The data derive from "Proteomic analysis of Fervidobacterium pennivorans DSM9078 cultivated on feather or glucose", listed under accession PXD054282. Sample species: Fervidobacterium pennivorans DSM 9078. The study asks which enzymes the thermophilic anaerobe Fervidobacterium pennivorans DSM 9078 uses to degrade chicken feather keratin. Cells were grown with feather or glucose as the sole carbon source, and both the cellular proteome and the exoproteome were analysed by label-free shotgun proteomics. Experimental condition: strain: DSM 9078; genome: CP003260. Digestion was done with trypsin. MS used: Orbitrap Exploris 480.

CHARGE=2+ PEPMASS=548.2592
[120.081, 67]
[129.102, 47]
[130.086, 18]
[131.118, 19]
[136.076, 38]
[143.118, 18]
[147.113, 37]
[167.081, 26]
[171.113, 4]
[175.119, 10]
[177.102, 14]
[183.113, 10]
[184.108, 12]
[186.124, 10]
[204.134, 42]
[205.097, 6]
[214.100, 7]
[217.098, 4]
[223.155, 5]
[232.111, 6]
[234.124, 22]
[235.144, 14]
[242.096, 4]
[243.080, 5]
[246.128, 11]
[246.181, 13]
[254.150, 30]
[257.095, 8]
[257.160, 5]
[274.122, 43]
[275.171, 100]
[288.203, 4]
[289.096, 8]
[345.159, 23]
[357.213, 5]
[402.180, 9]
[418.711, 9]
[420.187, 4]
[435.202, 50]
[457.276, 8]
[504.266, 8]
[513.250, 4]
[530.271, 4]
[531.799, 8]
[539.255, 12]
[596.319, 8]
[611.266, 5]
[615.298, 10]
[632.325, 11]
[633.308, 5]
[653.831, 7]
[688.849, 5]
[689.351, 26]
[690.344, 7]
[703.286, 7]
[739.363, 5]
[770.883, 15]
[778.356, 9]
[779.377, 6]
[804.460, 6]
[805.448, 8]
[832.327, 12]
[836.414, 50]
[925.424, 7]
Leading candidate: QMGFQEEVK
Estimated probability: 0.98
PTMs: none | Chemical formula: C47H74N12O16S | Monoisotopic mass: 1094.5066 Da | Error: -2.6 ppm | Backbone bonds with an ion: 5 of 8 | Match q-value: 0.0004 | Protein: NADH:ubiquinone oxidoreductase 24 kD subunit (Ferpe_1119, H9UCH7) | Position in protein: 30-38 | Taxon: Fervidobacterium pennivorans | Measured neutral mass: 1094.504 Da
Peak labels:
[120.081, 67] Imm-F
[129.102, 47] y1-H2O
[130.086, 18] y1-NH3
[131.118, 19] unassigned
[136.076, 38] unassigned
[143.118, 18] unassigned
[147.113, 37] y1
[167.081, 26] unassigned
[171.113, 4] unassigned
[175.119, 10] unassigned
[177.102, 14] unassigned
[183.113, 10] unassigned
[184.108, 12] unassigned
[186.124, 10] unassigned
[204.134, 42] unassigned
[205.097, 6] unassigned
[214.100, 7] unassigned
[217.098, 4] unassigned
[223.155, 5] unassigned
[232.111, 6] a2
[234.124, 22] unassigned
[235.144, 14] unassigned
[242.096, 4] b2-H2O
[243.080, 5] b2-NH3
[246.128, 11] unassigned
[246.181, 13] y2
[254.150, 30] unassigned
[257.095, 8] unassigned
[257.160, 5] unassigned
[274.122, 43] unassigned
[275.171, 100] unassigned
[288.203, 4] unassigned
[289.096, 8] unassigned
[345.159, 23] unassigned
[357.213, 5] y3-H2O
[402.180, 9] unassigned
[418.711, 9] y7(2+)
[420.187, 4] unassigned
[435.202, 50] unassigned
[457.276, 8] unassigned
[504.266, 8] y4
[513.250, 4] unassigned
[530.271, 4] unassigned
[531.799, 8] unassigned
[539.255, 12] p-H2O(2+)
[596.319, 8] unassigned
[611.266, 5] unassigned
[615.298, 10] y5-NH3
[632.325, 11] y5
[633.308, 5] unassigned
[653.831, 7] unassigned
[688.849, 5] unassigned
[689.351, 26] unassigned
[690.344, 7] unassigned
[703.286, 7] b6-H2O
[739.363, 5] unassigned
[770.883, 15] unassigned
[778.356, 9] unassigned
[779.377, 6] unassigned
[804.460, 6] unassigned
[805.448, 8] unassigned
[832.327, 12] b7-H2O
[836.414, 50] y7
[925.424, 7] unassigned